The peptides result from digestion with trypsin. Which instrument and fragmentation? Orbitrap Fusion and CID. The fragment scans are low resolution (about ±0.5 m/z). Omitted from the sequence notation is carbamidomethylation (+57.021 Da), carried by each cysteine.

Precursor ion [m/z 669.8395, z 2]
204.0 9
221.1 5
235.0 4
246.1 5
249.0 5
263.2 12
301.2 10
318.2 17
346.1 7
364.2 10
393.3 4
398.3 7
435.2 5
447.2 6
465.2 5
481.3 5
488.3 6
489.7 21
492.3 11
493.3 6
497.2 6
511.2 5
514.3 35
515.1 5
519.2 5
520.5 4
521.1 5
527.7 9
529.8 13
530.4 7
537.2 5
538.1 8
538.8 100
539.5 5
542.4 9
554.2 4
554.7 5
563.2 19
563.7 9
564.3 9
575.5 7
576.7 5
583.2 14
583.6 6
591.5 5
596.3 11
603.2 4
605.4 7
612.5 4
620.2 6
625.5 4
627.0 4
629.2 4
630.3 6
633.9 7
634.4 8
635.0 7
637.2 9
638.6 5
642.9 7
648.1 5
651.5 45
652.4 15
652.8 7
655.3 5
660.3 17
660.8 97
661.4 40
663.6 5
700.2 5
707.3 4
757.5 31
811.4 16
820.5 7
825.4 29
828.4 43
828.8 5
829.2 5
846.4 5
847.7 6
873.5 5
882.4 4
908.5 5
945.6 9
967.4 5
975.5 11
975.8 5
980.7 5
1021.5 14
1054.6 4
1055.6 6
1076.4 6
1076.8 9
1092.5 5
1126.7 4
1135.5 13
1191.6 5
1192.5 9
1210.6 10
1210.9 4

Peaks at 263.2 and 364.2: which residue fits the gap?
The interval measures 101.0 and matches threonine (T), residue mass 101.0.

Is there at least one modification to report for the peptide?
No modification to report.

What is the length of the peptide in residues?
Length: 12 residues.

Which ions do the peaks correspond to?
204.0 y2 +GK | 318.2 y3 +N | 514.3 y5 +PV | 757.5 y7 +SR | 828.4 y8 +A | 975.5 y9 +F | 1076.8 y10 +T | 538.8 y10++ | 1191.6 y11 +D | 596.3 y11++ | 263.2 b2 +FD | 364.2 b3 +T | 511.2 b4 +F | 825.4 b7 +ASR | 1021.5 b9 +PV | 1135.5 b10 +N | 1192.5 b11 +G | 301.2 y3-NH3 | 811.4 y8-NH3 | 529.8 y10-H2O++ | 346.1 b3-H2O | 235.0 a2 | 554.2 a5 | 660.8 precursor-H2O++ | 515.1 y5 13C

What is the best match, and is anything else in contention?
FDTFASRPVNGK
Reliability: 0.99

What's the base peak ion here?
The signal at m/z 538.8 is annotated y10++: the last 10 residues (TFASRPVNGK), charge 2+.

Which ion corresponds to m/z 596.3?
m/z 596.3 is identified as y11++, representing the last 11 residues (DTFASRPVNGK), charge 2+.

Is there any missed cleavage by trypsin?
No.